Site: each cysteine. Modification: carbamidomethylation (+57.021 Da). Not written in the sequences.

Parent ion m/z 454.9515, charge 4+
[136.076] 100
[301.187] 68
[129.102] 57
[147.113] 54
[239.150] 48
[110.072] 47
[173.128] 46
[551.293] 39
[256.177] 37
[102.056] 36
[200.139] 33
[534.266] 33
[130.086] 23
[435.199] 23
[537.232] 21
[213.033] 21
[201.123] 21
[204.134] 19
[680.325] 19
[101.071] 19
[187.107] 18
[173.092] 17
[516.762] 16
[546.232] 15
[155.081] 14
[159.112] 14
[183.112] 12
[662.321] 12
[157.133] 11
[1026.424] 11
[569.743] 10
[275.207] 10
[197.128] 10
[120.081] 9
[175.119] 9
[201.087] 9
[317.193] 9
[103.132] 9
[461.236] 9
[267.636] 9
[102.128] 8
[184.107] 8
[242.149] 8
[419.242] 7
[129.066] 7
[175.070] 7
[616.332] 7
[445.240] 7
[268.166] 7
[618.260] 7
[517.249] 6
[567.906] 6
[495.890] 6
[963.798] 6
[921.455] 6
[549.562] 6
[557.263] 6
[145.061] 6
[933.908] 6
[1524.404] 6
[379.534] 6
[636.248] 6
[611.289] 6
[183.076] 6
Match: VRYDQEM[+15.9949]MHYM[+15.9949]PGK
Assignment confidence: 0.55
Not ruled out: VRYDQEMM[+15.9949]HYM[+15.9949]PGK (confidence 0.40); VRYDQEM[+15.9949]M[+15.9949]HYMPGK (confidence 0.05)
The peaks do not settle the modification site.
Protein: High mobility group box 3a (hmgb3a, F1QGP8); Organism: Danio rerio; Measured neutral mass: 1815.777 Da
Matched peaks for the first candidate:
101.07: imm Q
102.06: imm E
110.07: imm H
120.08: b2-17(2+)
129.10: y1-18
130.09: y1-17
136.08: imm Y
147.11: y1
155.08: int. PG
187.11: y2-17
204.13: y2
239.15: b2-17
256.18: b2
267.64: b4(2+)
301.19: y3
419.24: b3
435.20: int. RYD
517.25: b4-17
534.27: b4
611.29: y5
662.32: b5
1026.42: y8

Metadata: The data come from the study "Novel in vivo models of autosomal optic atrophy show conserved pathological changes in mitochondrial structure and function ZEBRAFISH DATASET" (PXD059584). Sample source (organism): Danio rerio. Enzyme: trypsin. Instrument | Q Exactive. Peaks come from MaxQuant's processed lists, in which most multiply charged fragments are given as 1+.